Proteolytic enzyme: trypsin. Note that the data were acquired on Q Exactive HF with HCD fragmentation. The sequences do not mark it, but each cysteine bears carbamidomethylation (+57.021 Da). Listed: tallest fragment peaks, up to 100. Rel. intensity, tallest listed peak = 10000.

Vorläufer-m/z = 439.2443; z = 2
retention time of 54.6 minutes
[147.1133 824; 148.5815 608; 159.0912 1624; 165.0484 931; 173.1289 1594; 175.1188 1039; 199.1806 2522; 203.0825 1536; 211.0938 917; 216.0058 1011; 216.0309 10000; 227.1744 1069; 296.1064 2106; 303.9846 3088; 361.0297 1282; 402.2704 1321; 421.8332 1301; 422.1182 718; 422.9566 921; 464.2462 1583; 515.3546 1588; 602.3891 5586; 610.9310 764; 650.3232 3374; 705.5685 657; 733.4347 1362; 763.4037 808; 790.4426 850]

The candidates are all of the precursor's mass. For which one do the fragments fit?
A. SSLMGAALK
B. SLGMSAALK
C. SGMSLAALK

Answer: C (SGMSLAALK).

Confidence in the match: 0.99
Annotated peaks: 147.1133: y1, 402.2704: y4, 515.3546: y5, 602.3891: y6, 733.4347: y7, 790.4426: y8